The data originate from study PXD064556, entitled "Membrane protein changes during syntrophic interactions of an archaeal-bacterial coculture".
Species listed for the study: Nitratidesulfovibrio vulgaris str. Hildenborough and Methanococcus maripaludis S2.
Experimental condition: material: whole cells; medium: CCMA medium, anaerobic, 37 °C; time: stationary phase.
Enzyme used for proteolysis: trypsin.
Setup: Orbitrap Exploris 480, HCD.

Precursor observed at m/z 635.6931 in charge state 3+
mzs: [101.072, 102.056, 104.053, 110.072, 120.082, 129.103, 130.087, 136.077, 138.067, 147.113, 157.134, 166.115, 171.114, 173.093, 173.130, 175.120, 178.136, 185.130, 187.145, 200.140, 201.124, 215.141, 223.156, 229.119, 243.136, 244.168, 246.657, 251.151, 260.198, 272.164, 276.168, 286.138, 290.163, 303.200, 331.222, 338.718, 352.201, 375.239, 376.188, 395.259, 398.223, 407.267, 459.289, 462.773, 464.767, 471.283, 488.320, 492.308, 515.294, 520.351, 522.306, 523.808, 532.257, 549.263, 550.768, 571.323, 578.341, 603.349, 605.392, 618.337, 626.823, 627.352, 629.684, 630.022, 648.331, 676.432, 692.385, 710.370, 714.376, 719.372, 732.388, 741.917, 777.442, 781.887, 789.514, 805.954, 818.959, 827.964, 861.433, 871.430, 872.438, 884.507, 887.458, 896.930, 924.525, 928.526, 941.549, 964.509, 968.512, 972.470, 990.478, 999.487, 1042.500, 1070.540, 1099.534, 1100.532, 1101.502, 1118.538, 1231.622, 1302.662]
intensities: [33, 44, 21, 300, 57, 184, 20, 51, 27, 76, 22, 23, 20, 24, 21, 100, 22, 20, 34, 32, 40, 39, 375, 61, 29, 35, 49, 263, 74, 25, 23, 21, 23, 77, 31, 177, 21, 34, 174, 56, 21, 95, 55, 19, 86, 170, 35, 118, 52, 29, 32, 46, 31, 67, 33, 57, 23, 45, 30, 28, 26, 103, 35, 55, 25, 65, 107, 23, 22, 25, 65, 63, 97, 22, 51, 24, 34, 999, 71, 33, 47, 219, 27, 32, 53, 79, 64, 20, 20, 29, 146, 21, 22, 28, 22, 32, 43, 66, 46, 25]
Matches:
- HITAVIEAEPGITLERR: 0.99
Modifications: none; Chemical formula: C83H141N25O26; Precursor error: +5.0 ppm; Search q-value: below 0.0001; Protein's organism: Nitratidesulfovibrio vulgaris; Precursor neutral mass: 1904.057 Da
Ions assigned:
imm E 102.06
imm H 110.07
y2^2+ 166.12
AV internal 171.11
TA internal 173.09
y1 175.12
IT-CO internal 187.15
IT internal 215.14
a2 223.16
IE internal 243.14
b2 251.15
TAV internal 272.16
y2 331.22
b3 352.20
y8-NH3^2+ 462.77
y8^2+ 471.28
b5 522.31
y10^2+ 571.32
prec-H2O^3+ 629.68
prec-NH3^3+ 630.02
y12^2+ 692.39
y13^2+ 741.92
y14^2+ 777.44
y15-H2O^2+ 818.96
y15^2+ 827.96
y16^2+ 884.51
y8-NH3 924.53
y8 941.55
b9 964.51